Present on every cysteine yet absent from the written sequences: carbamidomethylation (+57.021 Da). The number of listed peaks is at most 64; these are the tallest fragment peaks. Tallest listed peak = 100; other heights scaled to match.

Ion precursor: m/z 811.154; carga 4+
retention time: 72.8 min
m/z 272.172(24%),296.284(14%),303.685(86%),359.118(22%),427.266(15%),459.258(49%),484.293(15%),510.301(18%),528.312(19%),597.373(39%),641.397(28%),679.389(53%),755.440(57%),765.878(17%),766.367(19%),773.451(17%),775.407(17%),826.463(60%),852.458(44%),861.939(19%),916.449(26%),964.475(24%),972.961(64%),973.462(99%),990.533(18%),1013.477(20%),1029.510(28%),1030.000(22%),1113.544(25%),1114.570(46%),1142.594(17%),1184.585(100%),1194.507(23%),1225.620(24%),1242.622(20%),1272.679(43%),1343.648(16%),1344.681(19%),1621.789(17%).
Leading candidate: KGQITINAGDDAINATEWTTKDDADLSHLK
Confidence: 0.90
Formula: C138H221N39O51
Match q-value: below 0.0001
From protein: Carbohydrate-binding domain-containing protein (IGS65_007965, A0AAX1K1I4)
Order not fixed by the main ion series: K1-I4, G9-D11, N14-T19, T20-K21, D22-D25, S27-K30
Fragment assignments:
m/z 272.172(24%) (?),296.284(14%) (?),303.685(86%) (?),359.118(22%) (internal AGDD),427.266(15%) (b4),459.258(49%) (?),484.293(15%) (y4),510.301(18%) (b5-H2O),528.312(19%) (b5),597.373(39%) (y5),641.397(28%) (b6),679.389(53%) (?),755.440(57%) (b7),765.878(17%) (?),766.367(19%) (?),773.451(17%) (?),775.407(17%) (?),826.463(60%) (b8),852.458(44%) (?),861.939(19%) (?),916.449(26%) (?),964.475(24%) (?),972.961(64%) (y17 2+),973.462(99%) (y17 2+ iso1),990.533(18%) (?),1013.477(20%) (y9),1029.510(28%) (y18 2+),1030.000(22%) (?),1113.544(25%) (b11),1114.570(46%) (?),1142.594(17%) (?),1184.585(100%) (b12),1194.507(23%) (?),1225.620(24%) (y11-NH3),1242.622(20%) (y11),1272.679(43%) (?),1343.648(16%) (?),1344.681(19%) (?),1621.789(17%) (?).

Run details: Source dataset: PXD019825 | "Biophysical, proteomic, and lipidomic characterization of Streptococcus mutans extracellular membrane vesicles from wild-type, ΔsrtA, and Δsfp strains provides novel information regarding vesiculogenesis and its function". This one is from Streptococcus mutans serotype C. The sample: material: cytoplasmic membrane; medium: Terleckyj defined medium; genotype: wild type. Proteolytic enzyme: trypsin. Data were collected on Q Exactive HF.